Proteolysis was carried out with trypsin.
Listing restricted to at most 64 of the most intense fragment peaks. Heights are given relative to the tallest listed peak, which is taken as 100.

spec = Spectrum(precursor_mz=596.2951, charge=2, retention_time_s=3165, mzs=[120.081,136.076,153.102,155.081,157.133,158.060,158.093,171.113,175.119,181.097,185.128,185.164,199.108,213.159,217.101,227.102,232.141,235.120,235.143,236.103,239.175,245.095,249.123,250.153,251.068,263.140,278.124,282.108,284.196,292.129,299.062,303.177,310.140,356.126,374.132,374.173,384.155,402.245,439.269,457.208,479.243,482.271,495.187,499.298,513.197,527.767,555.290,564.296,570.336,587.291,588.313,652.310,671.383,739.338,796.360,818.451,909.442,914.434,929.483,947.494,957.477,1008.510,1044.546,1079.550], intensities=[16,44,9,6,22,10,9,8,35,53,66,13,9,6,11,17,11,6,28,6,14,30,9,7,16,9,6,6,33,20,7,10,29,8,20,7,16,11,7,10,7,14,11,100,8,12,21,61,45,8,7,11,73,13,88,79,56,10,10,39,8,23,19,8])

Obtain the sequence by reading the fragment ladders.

With a charge of 2+, the precursor at m/z 596.2951 amounts to 1190.576 Da as a neutral molecule.

y ladder, read from the C-terminal end, beginning with water plus a proton (19.018):
y1 175.119: +156.101 = R
y2 232.141: +57.022 = G
y4 402.245: +170.104 = a gap that could be A + V, or G + L/I
y5 499.298: +97.053 = P
y6 570.336: +71.038 = A
y7 671.383: +101.047 = T
y8 818.451: +147.068 = F
y9 947.494: +129.043 = E
y10 1044.546: +97.052 = P
From the end of the y ladder to the whole peptide (MH+): 147.04 = M(+15.99)

Reading, N- to C-terminus: M[+15.9949]PEFTAP[170.104]GR (unresolved stretches are given as masses).

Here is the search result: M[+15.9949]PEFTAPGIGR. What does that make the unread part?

GI weighs 170.106, for the gap of 170.104.
Peptide mass: 1190.575 Da (calculated).

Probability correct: 99%
Peaks accounted for: imm. F 120.08; y1-17 158.09; y1 175.12; b2-64 181.10; a2 217.10; y2 232.14; b2 245.10; y5^2+ 250.15; b3-64 310.14; b3-18 356.13; internal PEF 374.17; y4 402.25; b4-64 457.21; y5-17 482.27; y5 499.30; parent-64^2+ 564.30; y6 570.34; parent-18^2+ 587.29; y7 671.38; y8 818.45; y9-18 929.48; y9 947.49; y10 1044.55